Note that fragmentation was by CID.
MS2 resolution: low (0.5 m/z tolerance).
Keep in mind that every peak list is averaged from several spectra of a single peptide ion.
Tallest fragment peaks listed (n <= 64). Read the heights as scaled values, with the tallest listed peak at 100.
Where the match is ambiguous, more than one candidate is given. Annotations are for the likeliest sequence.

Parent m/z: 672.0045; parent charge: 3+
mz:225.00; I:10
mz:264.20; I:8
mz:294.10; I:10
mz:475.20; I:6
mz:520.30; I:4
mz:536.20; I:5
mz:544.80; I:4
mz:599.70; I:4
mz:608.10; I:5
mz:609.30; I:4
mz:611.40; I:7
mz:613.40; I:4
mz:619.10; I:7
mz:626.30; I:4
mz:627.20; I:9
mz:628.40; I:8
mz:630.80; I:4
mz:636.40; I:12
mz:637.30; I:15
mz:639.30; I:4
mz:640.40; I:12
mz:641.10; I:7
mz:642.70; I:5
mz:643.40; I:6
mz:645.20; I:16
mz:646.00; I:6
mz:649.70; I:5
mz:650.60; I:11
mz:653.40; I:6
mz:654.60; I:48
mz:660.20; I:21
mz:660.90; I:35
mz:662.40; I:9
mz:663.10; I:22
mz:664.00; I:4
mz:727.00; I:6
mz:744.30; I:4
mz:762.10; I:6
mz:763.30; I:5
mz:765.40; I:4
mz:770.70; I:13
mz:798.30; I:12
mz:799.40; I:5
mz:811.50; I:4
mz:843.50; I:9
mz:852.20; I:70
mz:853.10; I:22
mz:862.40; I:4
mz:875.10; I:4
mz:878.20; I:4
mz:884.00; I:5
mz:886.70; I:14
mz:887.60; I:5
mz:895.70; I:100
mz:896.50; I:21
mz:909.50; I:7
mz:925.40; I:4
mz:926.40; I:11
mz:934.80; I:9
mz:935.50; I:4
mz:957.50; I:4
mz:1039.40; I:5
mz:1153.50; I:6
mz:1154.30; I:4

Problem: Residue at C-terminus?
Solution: Lysine, K.

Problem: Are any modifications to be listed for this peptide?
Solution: No, nothing to report.

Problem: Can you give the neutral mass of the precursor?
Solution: 2012.992 Da, the result of (m/z minus 1.00728) times 3.

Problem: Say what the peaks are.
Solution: 798.30 [y7+]; 926.40 [y8+]; 1039.40 [y9+]; 520.30 [y9++]; 1153.50 [y10+]; 627.20 [y11++]; 727.00 [y13++]; 852.20 [y15++]; 895.70 [y16++]; 225.00 [b2+]; 544.80 [b10++]; 884.00 [b16++]; 934.80 [b17++]; 294.10 [b3-H2O+]; 744.30 [b7-H2O+]; 770.70 [y14++ or b14++]; 799.40 [y7+ isotope]; 1154.30 [y10+ isotope]

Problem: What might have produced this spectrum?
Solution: SHSYSSLVNLQEGHNLTK, probability 0.99